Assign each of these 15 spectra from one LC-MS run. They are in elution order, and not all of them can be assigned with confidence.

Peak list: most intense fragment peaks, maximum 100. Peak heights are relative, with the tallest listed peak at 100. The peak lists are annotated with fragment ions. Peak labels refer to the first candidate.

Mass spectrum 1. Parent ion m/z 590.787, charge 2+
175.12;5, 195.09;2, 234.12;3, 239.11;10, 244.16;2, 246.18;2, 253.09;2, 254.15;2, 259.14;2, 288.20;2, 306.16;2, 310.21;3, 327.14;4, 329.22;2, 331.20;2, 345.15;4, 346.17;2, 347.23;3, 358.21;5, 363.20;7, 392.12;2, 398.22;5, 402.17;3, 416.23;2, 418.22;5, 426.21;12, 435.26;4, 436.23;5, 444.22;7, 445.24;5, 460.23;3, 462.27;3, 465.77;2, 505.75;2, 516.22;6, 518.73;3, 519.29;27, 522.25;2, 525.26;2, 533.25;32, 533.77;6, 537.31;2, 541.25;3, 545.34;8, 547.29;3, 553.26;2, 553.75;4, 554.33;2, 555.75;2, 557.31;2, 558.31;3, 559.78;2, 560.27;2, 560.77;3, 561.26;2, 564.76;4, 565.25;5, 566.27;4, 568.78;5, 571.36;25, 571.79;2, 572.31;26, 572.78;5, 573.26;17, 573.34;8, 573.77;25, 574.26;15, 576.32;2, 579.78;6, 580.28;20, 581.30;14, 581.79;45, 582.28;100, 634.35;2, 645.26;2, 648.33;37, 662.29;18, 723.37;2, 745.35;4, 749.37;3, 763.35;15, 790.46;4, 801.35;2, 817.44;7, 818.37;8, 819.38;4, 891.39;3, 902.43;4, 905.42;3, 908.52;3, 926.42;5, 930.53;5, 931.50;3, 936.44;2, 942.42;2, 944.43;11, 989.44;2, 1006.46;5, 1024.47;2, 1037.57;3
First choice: unassigned

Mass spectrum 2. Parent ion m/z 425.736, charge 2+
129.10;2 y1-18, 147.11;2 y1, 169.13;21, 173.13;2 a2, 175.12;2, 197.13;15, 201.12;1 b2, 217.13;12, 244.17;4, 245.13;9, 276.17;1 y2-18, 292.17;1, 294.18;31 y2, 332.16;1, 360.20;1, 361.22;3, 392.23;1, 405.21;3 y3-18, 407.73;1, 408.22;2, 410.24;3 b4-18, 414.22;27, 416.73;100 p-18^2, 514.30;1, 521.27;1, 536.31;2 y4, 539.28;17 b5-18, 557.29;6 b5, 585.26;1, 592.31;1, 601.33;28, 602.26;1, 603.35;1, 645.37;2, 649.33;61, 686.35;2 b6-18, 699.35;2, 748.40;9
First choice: SLNIEFK - 0.50

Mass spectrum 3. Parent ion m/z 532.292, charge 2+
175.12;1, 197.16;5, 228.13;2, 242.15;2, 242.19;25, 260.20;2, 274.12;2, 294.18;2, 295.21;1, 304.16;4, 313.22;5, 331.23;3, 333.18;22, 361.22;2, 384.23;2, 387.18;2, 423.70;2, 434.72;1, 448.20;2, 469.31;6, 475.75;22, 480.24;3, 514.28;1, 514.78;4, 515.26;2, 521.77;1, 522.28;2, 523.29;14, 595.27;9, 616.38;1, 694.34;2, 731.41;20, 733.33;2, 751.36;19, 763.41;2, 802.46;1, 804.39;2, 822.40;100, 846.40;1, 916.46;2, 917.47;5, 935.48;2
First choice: not identified

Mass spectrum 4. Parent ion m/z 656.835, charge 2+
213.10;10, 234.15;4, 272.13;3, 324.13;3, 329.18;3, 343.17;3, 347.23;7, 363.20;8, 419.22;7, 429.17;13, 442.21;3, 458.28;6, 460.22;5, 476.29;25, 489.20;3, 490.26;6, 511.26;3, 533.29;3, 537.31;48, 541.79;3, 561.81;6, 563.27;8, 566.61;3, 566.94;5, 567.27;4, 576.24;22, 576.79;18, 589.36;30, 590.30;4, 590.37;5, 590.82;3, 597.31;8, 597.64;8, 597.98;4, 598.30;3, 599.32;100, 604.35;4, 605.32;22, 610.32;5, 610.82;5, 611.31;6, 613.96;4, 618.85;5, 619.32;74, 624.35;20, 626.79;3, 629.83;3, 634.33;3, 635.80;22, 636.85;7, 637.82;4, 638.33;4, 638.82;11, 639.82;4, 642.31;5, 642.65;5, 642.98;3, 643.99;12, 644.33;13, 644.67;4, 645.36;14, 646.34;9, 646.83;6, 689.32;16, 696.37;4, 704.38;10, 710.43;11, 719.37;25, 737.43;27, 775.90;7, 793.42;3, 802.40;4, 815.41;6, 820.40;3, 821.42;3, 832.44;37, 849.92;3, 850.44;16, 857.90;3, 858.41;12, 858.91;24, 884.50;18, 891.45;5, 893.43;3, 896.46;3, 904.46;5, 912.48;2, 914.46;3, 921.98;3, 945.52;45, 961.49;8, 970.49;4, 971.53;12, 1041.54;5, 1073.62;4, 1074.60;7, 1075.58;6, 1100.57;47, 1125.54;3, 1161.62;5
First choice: no confident match

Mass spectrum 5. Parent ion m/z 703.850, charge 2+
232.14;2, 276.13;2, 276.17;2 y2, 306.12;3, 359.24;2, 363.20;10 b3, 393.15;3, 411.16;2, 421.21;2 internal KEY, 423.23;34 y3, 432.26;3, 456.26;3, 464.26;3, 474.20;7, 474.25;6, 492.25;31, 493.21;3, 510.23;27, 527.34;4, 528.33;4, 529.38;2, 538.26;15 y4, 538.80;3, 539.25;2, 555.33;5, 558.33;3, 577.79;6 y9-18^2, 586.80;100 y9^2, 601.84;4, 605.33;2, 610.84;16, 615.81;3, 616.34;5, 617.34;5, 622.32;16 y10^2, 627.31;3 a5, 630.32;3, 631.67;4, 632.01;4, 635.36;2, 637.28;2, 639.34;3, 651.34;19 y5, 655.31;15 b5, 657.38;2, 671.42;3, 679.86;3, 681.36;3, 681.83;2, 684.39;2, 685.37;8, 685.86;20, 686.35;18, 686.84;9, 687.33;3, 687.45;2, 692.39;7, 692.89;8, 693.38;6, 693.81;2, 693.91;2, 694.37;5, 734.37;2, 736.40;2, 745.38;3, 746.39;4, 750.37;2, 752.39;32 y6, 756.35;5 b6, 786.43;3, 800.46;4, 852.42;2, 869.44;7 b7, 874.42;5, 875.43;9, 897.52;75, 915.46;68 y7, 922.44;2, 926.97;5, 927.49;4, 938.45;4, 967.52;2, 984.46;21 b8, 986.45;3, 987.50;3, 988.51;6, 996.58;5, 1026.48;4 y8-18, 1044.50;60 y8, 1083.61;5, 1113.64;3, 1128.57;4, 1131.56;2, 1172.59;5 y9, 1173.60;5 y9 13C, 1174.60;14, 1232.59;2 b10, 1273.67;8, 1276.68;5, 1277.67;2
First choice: YAKEYTLDFTR - 0.99

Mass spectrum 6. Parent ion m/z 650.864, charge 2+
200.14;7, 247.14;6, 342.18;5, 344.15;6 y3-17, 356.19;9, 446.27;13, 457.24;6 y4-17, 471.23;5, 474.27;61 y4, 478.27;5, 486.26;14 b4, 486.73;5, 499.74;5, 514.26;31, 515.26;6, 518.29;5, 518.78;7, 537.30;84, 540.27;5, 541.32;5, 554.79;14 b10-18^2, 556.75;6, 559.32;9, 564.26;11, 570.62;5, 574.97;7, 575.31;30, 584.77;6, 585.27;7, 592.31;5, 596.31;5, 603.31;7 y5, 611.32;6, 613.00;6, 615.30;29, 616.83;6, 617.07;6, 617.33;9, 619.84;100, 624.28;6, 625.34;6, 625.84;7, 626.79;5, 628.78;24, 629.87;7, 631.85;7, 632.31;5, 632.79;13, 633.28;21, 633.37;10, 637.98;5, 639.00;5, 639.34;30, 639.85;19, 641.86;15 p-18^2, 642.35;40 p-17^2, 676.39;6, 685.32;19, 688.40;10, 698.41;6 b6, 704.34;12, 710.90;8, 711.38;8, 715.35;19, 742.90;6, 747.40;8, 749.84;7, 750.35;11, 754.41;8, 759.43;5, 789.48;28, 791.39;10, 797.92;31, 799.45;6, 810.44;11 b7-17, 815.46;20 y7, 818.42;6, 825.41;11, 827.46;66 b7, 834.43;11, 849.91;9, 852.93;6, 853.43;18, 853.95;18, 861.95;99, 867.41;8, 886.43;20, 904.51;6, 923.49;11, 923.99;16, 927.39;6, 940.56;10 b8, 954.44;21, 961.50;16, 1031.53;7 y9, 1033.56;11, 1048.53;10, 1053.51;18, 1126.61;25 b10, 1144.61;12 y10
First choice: RLSEVLEIGER - 0.90

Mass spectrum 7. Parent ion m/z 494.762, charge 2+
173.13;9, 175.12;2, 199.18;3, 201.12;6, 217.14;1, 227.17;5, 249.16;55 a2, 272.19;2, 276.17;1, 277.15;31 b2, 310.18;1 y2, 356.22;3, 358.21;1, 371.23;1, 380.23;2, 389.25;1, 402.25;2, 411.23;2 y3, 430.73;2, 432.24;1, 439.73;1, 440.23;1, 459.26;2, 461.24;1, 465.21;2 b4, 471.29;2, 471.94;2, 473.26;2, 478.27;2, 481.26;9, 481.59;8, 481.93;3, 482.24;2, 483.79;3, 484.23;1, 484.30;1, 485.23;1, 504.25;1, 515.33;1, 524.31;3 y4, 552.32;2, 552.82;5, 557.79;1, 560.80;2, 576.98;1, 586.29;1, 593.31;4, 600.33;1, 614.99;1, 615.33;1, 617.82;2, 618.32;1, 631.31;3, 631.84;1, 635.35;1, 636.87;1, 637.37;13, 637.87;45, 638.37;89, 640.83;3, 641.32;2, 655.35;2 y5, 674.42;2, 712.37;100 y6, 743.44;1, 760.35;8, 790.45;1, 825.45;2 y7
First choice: YIGMLTYK - 0.90

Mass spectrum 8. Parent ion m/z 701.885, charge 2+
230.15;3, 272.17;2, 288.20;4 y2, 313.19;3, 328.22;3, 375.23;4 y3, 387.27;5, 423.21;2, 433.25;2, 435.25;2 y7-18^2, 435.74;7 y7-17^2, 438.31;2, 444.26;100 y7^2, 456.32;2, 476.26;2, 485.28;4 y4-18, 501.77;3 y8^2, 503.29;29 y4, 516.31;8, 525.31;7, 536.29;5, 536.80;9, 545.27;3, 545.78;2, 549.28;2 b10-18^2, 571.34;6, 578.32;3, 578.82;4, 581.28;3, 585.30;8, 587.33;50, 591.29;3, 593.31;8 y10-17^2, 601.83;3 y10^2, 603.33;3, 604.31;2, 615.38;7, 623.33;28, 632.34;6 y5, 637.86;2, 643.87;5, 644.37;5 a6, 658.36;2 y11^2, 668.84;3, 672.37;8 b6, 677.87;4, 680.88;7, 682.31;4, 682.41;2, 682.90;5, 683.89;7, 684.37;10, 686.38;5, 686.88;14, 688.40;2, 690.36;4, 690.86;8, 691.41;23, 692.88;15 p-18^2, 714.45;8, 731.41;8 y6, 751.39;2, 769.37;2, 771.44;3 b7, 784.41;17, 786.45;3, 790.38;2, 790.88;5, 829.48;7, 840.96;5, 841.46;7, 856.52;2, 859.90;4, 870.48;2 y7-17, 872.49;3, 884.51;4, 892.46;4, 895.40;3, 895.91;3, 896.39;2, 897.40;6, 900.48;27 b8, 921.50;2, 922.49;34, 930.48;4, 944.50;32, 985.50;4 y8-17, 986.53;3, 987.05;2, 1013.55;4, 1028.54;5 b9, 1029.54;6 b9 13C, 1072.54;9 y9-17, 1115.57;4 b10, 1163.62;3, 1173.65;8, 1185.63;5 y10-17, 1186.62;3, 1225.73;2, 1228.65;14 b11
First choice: SILSDRVEQSLR - 0.99

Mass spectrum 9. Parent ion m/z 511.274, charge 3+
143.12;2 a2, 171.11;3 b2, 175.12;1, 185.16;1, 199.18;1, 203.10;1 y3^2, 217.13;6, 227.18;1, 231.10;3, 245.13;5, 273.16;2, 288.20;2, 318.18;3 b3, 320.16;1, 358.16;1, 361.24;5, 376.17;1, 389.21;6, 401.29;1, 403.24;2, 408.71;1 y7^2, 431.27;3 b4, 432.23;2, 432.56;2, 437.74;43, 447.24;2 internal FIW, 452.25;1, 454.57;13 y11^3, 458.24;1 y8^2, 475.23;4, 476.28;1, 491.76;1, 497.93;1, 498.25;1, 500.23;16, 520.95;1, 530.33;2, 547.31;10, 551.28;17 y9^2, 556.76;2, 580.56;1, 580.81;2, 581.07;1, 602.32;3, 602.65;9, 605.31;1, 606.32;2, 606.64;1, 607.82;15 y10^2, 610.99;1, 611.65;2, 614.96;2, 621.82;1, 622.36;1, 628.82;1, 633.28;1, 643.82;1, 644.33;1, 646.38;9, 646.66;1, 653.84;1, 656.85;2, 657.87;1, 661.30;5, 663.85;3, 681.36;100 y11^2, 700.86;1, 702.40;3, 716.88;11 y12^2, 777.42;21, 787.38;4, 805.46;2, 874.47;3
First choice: VAFIWVPEKGEEK - 0.80

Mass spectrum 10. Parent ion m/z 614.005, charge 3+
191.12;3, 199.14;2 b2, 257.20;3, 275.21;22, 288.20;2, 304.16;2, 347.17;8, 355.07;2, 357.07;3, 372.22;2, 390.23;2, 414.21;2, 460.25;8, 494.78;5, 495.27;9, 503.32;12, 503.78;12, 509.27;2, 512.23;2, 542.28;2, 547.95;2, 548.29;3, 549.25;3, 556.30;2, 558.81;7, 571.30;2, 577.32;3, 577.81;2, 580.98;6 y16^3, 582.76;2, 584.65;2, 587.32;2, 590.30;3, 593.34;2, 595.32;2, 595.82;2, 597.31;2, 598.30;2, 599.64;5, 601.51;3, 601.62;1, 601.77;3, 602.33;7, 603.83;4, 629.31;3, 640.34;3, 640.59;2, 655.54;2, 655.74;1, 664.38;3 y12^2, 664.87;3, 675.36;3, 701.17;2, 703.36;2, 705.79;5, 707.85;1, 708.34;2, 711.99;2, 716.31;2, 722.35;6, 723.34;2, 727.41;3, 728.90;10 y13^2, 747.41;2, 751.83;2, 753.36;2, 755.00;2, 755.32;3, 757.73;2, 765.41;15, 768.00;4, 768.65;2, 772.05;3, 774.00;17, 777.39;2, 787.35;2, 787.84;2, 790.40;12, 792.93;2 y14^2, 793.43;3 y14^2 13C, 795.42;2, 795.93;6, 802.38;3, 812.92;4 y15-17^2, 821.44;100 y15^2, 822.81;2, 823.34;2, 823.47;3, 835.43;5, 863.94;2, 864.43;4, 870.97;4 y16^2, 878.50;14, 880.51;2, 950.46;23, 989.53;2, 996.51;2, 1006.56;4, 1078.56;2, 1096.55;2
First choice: VVGQEEALQAVSNAIRR - 0.70

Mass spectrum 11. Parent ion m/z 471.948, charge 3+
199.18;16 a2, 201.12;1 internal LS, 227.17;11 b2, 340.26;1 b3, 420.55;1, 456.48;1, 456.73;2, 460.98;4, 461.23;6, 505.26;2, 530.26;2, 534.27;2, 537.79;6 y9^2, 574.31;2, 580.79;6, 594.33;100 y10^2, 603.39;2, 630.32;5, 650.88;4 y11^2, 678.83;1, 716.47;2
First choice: LILSDLLEDVRK - 0.80

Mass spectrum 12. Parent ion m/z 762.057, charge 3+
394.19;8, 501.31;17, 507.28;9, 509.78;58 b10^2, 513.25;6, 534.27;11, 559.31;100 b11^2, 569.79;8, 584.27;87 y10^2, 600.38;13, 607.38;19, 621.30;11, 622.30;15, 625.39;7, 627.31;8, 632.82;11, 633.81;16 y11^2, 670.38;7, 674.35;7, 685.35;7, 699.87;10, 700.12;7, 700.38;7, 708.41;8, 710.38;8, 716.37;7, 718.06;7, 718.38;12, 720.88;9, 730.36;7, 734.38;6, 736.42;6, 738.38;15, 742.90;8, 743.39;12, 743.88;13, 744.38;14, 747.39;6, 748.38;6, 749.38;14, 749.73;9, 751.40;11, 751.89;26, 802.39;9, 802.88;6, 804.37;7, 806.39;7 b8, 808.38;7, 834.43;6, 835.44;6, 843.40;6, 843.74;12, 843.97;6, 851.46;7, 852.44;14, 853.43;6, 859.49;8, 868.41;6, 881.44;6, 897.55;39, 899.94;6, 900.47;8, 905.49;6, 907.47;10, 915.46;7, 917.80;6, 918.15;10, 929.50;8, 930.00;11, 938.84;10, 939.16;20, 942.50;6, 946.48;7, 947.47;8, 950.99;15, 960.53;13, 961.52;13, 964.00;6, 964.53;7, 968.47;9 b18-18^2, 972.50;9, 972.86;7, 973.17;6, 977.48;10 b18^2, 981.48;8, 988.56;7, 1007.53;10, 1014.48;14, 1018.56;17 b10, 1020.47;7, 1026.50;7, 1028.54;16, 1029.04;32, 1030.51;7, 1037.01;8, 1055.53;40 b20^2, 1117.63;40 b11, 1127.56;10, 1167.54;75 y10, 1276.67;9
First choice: GSAKDFISLVVPFYNEGEGVR - 0.30

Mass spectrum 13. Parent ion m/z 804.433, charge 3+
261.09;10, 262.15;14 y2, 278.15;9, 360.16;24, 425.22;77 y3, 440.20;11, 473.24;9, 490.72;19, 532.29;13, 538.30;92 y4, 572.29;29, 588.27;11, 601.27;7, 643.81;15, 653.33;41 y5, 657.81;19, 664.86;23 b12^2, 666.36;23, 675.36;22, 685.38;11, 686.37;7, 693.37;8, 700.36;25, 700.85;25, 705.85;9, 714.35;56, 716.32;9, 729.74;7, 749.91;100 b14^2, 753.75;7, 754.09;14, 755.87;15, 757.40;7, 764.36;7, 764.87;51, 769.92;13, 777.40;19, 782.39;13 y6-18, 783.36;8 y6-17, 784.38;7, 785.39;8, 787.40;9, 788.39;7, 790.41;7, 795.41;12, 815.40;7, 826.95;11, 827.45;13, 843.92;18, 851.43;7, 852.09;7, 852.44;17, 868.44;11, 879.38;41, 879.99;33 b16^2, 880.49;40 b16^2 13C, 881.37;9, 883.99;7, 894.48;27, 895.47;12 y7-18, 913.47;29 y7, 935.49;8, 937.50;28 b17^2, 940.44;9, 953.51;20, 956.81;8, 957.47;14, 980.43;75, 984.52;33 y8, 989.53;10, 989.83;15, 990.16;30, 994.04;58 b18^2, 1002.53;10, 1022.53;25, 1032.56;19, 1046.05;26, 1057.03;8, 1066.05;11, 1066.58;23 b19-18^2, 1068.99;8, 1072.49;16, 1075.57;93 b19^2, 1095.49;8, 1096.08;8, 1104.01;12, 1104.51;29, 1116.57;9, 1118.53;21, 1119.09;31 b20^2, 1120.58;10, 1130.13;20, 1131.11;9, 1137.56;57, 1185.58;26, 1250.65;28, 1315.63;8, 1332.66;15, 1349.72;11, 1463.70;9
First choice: VIAIDPLKEDAYVALFDLYSR - 0.90

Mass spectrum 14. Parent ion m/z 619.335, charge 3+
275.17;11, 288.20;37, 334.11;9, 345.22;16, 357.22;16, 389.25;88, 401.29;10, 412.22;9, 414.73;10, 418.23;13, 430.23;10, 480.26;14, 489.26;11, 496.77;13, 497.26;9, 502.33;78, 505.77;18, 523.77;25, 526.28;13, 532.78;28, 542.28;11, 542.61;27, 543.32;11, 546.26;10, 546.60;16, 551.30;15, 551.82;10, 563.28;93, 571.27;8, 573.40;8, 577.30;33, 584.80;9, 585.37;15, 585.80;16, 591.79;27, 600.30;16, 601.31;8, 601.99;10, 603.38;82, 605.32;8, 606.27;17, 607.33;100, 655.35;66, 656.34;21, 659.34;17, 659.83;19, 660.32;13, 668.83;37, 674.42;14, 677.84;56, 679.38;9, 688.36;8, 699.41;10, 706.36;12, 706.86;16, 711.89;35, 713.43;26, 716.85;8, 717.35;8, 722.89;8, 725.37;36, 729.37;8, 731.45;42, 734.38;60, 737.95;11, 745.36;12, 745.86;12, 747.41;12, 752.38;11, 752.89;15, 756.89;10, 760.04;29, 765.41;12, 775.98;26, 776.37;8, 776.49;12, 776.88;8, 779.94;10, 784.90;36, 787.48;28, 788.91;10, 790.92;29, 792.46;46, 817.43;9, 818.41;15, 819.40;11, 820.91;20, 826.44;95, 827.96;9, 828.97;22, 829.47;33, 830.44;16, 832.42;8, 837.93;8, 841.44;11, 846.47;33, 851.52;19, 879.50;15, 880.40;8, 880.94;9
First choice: not identified

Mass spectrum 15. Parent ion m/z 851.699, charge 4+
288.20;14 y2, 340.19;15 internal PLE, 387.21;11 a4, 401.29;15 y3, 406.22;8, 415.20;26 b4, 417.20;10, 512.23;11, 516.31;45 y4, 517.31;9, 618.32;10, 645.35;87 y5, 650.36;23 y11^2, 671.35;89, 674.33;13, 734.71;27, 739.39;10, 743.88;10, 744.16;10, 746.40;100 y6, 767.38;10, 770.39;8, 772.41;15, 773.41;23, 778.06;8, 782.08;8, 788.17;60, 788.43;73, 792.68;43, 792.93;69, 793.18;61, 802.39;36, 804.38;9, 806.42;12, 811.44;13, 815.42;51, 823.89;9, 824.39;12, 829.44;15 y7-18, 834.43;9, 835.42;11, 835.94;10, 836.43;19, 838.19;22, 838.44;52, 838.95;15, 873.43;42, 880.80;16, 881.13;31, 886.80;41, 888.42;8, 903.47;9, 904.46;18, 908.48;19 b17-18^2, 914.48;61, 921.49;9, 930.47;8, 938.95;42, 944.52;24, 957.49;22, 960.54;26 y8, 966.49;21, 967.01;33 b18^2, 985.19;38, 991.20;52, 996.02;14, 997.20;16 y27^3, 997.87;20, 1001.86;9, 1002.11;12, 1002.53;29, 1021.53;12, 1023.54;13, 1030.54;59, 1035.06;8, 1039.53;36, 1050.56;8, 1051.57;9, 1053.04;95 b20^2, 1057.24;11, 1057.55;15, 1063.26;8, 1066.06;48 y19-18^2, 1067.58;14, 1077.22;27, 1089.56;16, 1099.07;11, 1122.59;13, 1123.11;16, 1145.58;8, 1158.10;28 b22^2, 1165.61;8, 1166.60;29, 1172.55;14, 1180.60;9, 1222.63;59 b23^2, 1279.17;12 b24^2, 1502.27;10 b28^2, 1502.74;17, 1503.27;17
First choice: MSPVPLGTVPIYEAIHQVGDPLELTTEDLLR - 0.90

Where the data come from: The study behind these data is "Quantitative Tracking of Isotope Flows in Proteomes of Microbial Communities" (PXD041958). The study develops a proteomic stable isotope probing method that identifies and quantifies 15N incorporation into thousands of proteins from microbial community samples. It was validated with acid mine drainage biofilm standards of known 15N enrichment and then used to follow 15N flow from established into regrowing biofilms over time. These runs are repeat injections of one dynamic SIP sample at the first time point. Sample details: organism: acid mine drainage microbial community; material: biofilm; time: time point 0; setting: laboratory bioreactor, 40 °C, aerobic. The protease here was trypsin. The instrument was LTQ Orbitrap Velos, and the fragmentation method was CID.